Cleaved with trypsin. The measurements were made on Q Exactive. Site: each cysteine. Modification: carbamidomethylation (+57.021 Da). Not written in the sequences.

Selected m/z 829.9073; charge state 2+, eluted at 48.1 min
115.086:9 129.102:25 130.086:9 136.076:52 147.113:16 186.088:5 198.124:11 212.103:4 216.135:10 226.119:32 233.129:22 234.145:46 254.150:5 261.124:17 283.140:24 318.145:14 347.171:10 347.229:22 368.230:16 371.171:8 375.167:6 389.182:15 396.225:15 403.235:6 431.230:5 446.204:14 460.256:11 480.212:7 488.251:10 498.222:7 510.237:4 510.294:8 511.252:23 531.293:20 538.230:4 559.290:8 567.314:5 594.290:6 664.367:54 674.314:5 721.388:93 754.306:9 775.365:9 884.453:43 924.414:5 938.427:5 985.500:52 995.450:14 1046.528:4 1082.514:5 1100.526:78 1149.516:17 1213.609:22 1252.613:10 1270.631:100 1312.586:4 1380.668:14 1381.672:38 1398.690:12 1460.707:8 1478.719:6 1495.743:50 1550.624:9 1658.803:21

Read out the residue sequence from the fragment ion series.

Precursor at m/z 829.9073 and 2+, hence neutral mass 1657.800 Da.

y series, read from the C-terminus, starting from water plus a proton (19.018):
y1 147.113: +128.095 = K
y2 234.145: +87.032 = S
y3 347.229: +113.084 = L/I
y4 510.294: +163.065 = Y
y5 567.314: +57.020 = G
y6 664.367: +97.053 = P
y7 721.388: +57.021 = G
y8 884.453: +163.065 = Y
y9 985.500: +101.047 = T
y10 1100.526: +115.026 = D
y11 1213.609: +113.083 = L/I
y12 1270.631: +57.022 = G
y13 1398.690: +128.059 = Q
y14 1495.743: +97.053 = P
What is left from the last y ion to MH+: 163.06 = Y

Take a proton (1.007) as the start and read the b series from the N-terminus:
b2 261.124: +260.117 = possibly L/I + M(+15.99), or P + Y (order not shown)
b3 389.182: +128.058 = Q
b4 446.204: +57.022 = G
b5 559.290: +113.086 = L/I
b6 674.314: +115.024 = D
b7 775.365: +101.051 = T
b8 938.427: +163.062 = Y
b9 995.450: +57.023 = G
b11 1149.516: +154.066 = possibly G + P (order not shown)
b12 1312.586: +163.070 = Y
Difference between MH+ less water and the last b ion: 328.21 = a gap, left open

Peptide matched to the spectrum: YPQGIDTYGPGYISK, computed mass 1657.799 Da. The steps do not tell L from I, so the letters chosen there are not shown by the ladders.

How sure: very high, 99%
Identified fragments: y1 at 147.113, y2 at 234.145, y3 at 347.229, y4 at 510.294, y5 at 567.314, y6 at 664.367, y7 at 721.388, y8 at 884.453, y9 at 985.500, y10 at 1100.526, y11 at 1213.609, y12 at 1270.631, y13 at 1398.690, y14 at 1495.743, b2 at 261.124, b3 at 389.182, b4 at 446.204, b5 at 559.290, b6 at 674.314, b7 at 775.365, b8 at 938.427, b9 at 995.450, b11 at 1149.516, b12 at 1312.586, y1-H2O at 129.102, y1-NH3 at 130.086, y2-H2O at 216.135, y10-H2O at 1082.514, y12-H2O at 1252.613, y13-H2O at 1380.668, y13-NH3 at 1381.672, y14-NH3 at 1478.719, b3-H2O at 371.171, a2 at 233.129, a5 at 531.293, p at 1658.803, internal QG at 186.088, internal PQ-CO at 198.124, internal GPG at 212.103, internal PQ at 226.119, internal PQG at 283.140, internal YGP at 318.145, internal YGPG at 375.167, internal PQGI at 396.225, internal PGYI at 431.230, internal PQGID at 511.252, Y immonium at 136.076